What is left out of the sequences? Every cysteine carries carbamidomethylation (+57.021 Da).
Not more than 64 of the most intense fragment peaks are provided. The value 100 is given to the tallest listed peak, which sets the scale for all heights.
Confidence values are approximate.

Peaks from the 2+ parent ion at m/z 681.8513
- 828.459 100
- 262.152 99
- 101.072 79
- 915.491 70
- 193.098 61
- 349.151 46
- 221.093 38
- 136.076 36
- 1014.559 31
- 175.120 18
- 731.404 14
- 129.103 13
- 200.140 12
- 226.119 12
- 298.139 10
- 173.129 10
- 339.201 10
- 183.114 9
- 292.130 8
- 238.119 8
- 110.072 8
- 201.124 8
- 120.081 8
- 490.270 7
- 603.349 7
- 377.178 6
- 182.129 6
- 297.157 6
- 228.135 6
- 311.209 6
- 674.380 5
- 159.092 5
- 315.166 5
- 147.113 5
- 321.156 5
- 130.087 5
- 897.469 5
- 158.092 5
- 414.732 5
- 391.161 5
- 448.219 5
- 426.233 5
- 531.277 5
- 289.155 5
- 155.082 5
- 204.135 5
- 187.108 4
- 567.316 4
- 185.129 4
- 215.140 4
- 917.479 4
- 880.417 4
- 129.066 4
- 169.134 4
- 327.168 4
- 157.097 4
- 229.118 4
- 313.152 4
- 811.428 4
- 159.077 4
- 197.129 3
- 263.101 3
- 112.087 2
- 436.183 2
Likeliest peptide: GYQVSPGAILDSR
P(correct): 0.99
Mods: none | Molecular formula: C59H95N17O20 | Mass error: -4.3 ppm | Bonds covered: 11 of 12 | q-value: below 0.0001 | Protein's organism: Neurospora crassa | Measured neutral mass: 1361.688 Da
Annotated peaks: y8+ 828.459 | y2+ 262.152 | Q immonium 101.072 | y9+ 915.491 | a2+ 193.098 | b3+ 349.151 | b2+ 221.093 | Y immonium 136.076 | y10+ 1014.559 | y1+ 175.120 | y7+ 731.404 | internal QV-CO 200.140 | internal PGA 226.119 | internal PGAI 339.201 | internal YQ 292.130 | internal LD-CO 201.124 | y4+ 490.270 | y5+ 603.349 | y3+ 377.178 | internal QVS-H2O 297.157 | internal QV 228.135 | y6+ 674.380 | internal QVS 315.166 | a3+ 321.156 | y9-H2O+ 897.469 | y1-NH3+ 158.092 | y8++ 414.732 | b4+ 448.219 | internal PG 155.082 | internal VS 187.108 | internal PGAILD 567.316 | internal AI 185.129 | internal GA 129.066 | internal LD 229.118 | internal SPGA 313.152 | y8-NH3+ 811.428 | R-NH3 immonium 112.087

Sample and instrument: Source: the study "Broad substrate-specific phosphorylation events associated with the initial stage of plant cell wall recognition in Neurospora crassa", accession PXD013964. The material is from Neurospora crassa. Sample details: strain: FGSC 2489; genotype: wild type; medium: Vogel's salts, pre-grown on 2% sucrose; treatment: cellobiose; dose: 0.5%; time: 2 minute. Proteins were digested with trypsin. Spectra were acquired on Q Exactive.